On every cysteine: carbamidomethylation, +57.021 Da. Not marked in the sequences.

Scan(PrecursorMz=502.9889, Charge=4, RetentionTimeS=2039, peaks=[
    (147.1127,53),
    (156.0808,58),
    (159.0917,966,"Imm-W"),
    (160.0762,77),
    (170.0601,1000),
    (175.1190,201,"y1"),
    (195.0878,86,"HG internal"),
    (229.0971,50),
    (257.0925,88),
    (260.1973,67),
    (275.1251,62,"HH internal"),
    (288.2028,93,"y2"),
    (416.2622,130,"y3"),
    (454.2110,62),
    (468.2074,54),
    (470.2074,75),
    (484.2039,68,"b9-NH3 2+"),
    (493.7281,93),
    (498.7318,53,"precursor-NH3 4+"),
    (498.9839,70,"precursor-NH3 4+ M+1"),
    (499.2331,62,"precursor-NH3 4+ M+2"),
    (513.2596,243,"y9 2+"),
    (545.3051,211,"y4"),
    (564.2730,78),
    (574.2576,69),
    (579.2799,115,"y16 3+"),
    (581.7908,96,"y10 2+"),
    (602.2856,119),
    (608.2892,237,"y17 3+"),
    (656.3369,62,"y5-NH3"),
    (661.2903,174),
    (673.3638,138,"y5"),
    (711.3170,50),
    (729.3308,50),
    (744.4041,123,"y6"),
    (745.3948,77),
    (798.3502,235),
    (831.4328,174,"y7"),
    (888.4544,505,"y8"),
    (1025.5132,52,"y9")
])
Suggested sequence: WSGSASR[+0.9840]NHHGSAQEQLR - 0.60; else WSGSASRN[+0.9840]HHGSAQEQLR - 0.30
The fragments leave the site open.
Protein: Filaggrin (FLG, P20930)
Organism: Homo sapiens
Precursor neutral mass: 2007.926 Da

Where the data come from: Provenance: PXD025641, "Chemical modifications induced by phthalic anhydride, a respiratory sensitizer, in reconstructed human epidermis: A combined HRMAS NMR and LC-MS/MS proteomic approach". Organism: Homo sapiens. The sample: material: reconstructed human epidermis; treatment: phthalic anhydride (13C). Digest: trypsin. Data acquired on Q Exactive HF.